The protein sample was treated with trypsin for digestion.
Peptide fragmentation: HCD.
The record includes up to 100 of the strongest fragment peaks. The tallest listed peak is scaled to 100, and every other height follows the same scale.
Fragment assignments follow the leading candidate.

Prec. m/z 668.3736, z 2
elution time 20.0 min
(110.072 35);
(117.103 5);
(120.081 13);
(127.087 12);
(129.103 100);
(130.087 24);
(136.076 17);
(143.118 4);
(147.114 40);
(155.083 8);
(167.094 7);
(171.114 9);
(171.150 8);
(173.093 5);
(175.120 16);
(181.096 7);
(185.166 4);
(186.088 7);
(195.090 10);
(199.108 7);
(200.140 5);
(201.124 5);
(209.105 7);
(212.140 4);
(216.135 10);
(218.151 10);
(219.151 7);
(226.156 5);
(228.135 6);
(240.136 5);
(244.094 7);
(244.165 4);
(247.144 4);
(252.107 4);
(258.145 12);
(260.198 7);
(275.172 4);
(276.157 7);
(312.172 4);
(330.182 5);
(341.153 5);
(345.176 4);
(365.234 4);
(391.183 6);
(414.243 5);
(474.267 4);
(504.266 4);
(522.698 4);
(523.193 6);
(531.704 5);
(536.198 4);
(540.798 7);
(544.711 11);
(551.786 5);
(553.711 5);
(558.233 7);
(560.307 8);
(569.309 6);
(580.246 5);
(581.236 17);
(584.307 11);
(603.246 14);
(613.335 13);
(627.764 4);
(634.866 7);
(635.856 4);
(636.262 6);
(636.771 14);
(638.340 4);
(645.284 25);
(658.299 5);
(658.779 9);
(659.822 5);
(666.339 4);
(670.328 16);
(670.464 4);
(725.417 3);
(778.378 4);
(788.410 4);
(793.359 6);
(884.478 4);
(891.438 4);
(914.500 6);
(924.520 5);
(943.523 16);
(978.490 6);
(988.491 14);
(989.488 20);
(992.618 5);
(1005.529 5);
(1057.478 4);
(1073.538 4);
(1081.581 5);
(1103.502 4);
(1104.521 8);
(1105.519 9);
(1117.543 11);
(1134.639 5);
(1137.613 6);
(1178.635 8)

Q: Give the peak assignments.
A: [(110.07, "immonium H"), (129.10, "y1-18"), (130.09, "y1-17"), (147.11, "y1"), (171.15, "a2"), (200.14, "y2-18"), (201.12, "y2-17"), (218.15, "y2"), (330.18, "b7-18^2+"), (540.80, "y10^2+"), (560.31, "y11-18^2+"), (569.31, "y11^2+"), (943.52, "y9"), (988.49, "b10-17"), (1005.53, "b10"), (1137.61, "y11")]

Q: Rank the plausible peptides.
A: VVGHGLNAQELAK - high, 99%

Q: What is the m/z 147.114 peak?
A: At m/z 147.114: y1, corresponding to the last residue (K), charge 1+.

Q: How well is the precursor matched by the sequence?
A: By calculation the m/z is 668.3726, which means an error of +1.5 ppm.

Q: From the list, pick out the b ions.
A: b10.